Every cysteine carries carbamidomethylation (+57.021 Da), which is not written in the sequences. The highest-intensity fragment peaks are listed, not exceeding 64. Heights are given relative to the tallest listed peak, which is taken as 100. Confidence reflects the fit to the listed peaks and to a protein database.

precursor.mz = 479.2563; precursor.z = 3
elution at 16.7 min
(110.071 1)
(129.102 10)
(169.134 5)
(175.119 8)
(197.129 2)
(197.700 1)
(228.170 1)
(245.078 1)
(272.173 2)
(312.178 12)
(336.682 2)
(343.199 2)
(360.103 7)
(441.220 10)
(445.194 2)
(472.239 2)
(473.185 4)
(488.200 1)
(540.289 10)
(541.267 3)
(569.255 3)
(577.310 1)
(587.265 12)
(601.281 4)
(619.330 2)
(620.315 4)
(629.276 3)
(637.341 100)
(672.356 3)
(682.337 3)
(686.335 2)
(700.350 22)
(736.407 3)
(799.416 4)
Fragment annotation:
mz,ion
110.071,H immonium
169.134,internal VP-CO
175.119,y1+
197.129,internal VP
228.170,b2+
245.078,internal DE
312.178,y2+
343.199,b3+
360.103,internal DED
441.220,y3+
472.239,b4+
473.185,internal DEDI
488.200,internal KDED
540.289,y4+
569.255,b5-H2O+
587.265,b5+
619.330,y5-H2O+
620.315,y5-NH3+
637.341,y5+
672.356,a6+
682.337,b6-H2O+
700.350,b6+
736.407,y6+
799.416,b7+
Likeliest peptide: VKDEDIVPVEHR, 99%
Modified residues: none
Molecular formula: C62H102N18O21
Monoisotopic mass: 1434.7467 Da
Precursor mass error: +0.3 ppm
Explained intensity: 88%
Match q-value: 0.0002
Observed mass: 1434.747 Da
Specificity: one end was not made by the enzyme
Residues the ladder does not order: V1-K2

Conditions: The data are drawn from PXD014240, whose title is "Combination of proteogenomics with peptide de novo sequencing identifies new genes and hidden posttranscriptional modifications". Species: Sordaria macrospora. Experimental condition: strain: R19027 (wild type); genotype: wild type; genome: PRJNA391581; material: mycelium; time: 7 days; medium: BMM liquid medium; method: trypsin digestion, pH 8. Protease used: trypsin.